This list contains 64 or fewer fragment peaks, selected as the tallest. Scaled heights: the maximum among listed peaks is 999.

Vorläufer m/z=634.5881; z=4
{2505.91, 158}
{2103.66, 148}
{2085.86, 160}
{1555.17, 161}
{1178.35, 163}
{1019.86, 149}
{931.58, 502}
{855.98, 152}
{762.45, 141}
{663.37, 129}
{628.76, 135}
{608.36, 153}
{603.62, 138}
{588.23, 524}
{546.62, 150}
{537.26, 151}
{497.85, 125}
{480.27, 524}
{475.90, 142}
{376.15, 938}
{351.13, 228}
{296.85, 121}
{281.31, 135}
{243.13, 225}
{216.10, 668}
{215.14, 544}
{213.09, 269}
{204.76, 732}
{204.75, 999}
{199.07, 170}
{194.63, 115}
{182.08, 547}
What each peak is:
y4	480.27
y5 +K	608.36
y8 +PLL	931.58
y17³⁺	663.37
b2 +TN	216.10
b2-NH3	199.07
Putative IDs:
1. TNFQGTLDVC[+57.0215]HALFPLLKPHAR (confidence 0.60)
2. something else (confidence 0.40)
Observed mass: 2534.323 Da

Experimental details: enzyme=trypsin. Spectrometer: Q Exactive.